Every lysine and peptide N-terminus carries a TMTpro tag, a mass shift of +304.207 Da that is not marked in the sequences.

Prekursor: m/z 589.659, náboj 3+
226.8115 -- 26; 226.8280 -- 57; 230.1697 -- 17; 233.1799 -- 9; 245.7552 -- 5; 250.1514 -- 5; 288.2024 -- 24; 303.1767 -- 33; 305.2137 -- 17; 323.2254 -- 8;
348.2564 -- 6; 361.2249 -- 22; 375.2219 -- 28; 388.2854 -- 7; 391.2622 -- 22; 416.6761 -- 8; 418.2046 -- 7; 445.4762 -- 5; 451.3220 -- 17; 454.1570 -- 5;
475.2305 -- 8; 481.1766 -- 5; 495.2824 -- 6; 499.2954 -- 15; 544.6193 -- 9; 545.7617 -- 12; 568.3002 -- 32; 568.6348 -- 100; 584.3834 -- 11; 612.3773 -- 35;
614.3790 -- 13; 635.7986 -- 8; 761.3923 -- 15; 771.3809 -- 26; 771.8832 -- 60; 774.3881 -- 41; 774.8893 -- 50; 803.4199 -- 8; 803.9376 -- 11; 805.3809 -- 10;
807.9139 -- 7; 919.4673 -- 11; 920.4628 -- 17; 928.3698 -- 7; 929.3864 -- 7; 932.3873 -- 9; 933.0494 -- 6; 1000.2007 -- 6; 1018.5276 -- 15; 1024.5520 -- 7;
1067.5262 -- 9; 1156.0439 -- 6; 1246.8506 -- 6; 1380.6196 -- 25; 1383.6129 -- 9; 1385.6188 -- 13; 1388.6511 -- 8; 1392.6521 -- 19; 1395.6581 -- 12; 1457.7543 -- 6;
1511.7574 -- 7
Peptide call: HGIHVGTPVFDGAR (confident, 99%)
Theoretical neutral mass: 1765.9548 Da
Matched intensity: 19%
Backbone bonds with an ion: 7 of 13
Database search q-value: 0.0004
Taxon: Bdellovibrio bacteriovorus
Peaks accounted for: b2(2+) at 250.1514 | y3 at 303.1767 | tag ion at 305.2137 | b4(2+) at 375.2219 | y4 at 418.2046 | b2 at 499.2954 | a3 at 584.3834 | b3 at 612.3773 | y7 at 761.3923 | y9 at 919.4673 | y10 at 1018.5276

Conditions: The sample was prepared from Bdellovibrio bacteriovorus HD100. Recorded for this sample: strain: HD100 and K-12 MG1655; material: cell pellet; genotype: wild type; medium: Ca/HEPES buffer. Protease: trypsin. Note that the instrument was Orbitrap Fusion Lumos.